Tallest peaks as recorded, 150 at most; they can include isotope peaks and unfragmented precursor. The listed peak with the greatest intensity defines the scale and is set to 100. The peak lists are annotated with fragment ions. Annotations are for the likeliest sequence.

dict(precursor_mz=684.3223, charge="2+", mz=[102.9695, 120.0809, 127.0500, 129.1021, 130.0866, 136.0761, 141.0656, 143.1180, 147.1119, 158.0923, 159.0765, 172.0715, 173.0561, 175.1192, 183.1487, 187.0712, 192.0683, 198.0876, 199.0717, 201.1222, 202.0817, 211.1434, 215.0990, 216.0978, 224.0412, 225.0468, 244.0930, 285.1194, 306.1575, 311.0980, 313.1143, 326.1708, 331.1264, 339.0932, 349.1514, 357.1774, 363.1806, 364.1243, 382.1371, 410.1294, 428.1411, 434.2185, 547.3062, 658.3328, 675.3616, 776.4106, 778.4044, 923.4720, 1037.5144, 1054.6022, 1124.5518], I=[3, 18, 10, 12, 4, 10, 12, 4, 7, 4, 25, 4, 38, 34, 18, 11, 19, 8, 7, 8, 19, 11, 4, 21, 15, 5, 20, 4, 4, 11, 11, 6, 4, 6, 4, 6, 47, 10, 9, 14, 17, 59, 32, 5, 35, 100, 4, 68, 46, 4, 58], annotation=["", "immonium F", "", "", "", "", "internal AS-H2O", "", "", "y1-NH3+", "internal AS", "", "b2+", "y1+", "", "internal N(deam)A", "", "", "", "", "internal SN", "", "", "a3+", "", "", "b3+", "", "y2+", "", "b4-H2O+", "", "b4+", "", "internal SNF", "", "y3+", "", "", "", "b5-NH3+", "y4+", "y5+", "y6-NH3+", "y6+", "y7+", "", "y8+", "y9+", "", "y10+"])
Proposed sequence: GN(deam)ASNFTQLAGMR, 98%
Modifications: deamidation on N2
Elemental formula: C56H90N18O20S
Theoretical neutral mass: 1366.6299 Da
Error: +0.1 ppm
Bond coverage: 11 of 12
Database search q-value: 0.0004
From protein: DNA-directed RNA polymerase subunit beta' (rpoC, P37871)
Position in protein: 736-748
Measured neutral mass: 1366.630 Da
Order not shown by the fragments: G1-N2

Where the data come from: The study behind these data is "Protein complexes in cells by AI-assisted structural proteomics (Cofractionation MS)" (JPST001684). Organism(s): Bacillus subtilis subsp. subtilis str. 168. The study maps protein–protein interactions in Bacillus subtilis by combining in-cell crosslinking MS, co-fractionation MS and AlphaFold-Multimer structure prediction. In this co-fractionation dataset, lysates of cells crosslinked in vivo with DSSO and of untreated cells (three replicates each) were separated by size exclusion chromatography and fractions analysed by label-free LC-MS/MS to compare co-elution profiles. Conditions of this sample: strain: 168. Digested with trypsin. Measured on Q Exactive.